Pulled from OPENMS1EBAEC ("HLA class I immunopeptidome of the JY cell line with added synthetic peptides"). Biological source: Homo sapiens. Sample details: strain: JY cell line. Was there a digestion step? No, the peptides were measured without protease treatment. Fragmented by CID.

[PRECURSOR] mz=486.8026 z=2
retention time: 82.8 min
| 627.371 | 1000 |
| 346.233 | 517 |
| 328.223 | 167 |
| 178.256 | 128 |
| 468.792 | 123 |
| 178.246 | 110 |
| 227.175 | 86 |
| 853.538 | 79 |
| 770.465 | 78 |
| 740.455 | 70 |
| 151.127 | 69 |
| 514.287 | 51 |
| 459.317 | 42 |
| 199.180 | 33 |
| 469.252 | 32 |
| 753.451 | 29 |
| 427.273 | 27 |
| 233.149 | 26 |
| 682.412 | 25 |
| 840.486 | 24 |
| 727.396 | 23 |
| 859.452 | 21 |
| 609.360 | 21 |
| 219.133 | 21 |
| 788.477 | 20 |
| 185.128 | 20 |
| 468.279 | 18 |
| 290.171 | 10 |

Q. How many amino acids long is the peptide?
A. 9 amino acid residues.

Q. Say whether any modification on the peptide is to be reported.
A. No, none.

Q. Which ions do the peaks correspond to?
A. 233.149 (y2 +LT); 346.233 (y3 +I); 459.317 (y4 +I); 788.477 (y7 +SEL); 185.128 (b2 +AL); 514.287 (b5 +SEL); 627.371 (b6 +I); 740.455 (b7 +I); 853.538 (b8 +L); 328.223 (y3-H2O); 770.465 (y7-H2O); 609.360 (b6-H2O); 199.180 (internal LI-CO); 227.175 (internal LI)

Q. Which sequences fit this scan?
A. ALSELIILT
Probability: 0.99

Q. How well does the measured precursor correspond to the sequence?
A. The calculated m/z comes out at 486.8024, for an error of +0.4 ppm.